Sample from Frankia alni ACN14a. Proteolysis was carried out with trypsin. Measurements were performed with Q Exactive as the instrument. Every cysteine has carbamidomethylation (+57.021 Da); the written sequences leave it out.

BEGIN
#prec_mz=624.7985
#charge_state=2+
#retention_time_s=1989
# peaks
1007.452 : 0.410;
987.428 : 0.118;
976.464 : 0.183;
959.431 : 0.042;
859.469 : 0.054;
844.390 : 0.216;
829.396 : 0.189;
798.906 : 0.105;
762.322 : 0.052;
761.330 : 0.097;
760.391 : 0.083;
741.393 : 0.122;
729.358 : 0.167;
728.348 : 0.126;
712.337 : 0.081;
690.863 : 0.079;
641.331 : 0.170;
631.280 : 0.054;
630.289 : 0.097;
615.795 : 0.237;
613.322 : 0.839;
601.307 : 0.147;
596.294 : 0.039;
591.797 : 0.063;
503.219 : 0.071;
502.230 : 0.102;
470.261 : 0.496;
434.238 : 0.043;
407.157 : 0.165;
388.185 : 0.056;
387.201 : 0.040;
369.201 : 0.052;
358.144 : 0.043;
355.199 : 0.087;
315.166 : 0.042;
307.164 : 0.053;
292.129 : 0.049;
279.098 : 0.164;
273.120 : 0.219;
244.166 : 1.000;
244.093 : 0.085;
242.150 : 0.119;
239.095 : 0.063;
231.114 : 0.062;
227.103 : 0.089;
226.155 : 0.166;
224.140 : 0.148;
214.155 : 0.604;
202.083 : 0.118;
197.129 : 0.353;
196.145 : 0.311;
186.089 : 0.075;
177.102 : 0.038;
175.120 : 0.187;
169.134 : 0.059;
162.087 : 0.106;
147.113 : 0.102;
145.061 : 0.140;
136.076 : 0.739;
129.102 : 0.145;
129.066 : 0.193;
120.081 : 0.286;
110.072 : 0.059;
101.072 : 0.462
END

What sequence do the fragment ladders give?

The uncharged mass of the precursor at m/z 624.7985 (2+) is 1247.582 Da.

y ladder as read from the C-terminus, with water plus a proton (19.018) as the base:
y1 147.113: +128.095 = K
y2 244.166: +97.053 = P
y4 470.261: +226.095 = possibly E + P
y5 601.307: +131.046 = M
y6 729.358: +128.051 = Q
y7 844.390: +115.032 = D
y8 1007.452: +163.062 = Y
Intact peptide (MH+) less the final y ion: 241.14 = possibly L/I + Q

Reading, N- to C-terminus: (241.14 Da)YDQM(226.095 Da)PK (unresolved stretches are given as masses).

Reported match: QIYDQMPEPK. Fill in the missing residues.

- QI: calculated 241.143, observed 241.14
- PE: calculated 226.095, observed 226.095
Calculated mass 1247.586 Da; observed 1247.582 Da.

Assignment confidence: 0.99
Assignments: 101.072: a1, 129.102: y1-H2O, 136.076: immonium Y, 147.113: y1, 214.155: a2, 224.140: b2-H2O, 226.155: y2-H2O, 227.103: internal-PE, 242.150: b2, 244.093: internal-DQ, 244.166: y2, 279.098: internal-YD, 355.199: y3-H2O, 358.144: internal-MPE, 387.201: b3-H2O, 388.185: b3-NH3, 407.157: internal-YDQ, 470.261: y4, 502.230: b4-H2O, 503.219: b4-NH3, 601.307: y5, 615.795: parent-H2O(2+), 630.289: b5-H2O, 712.337: y6-NH3, 729.358: y6, 761.330: b6-H2O, 844.390: y7, 987.428: b8-H2O, 1007.452: y8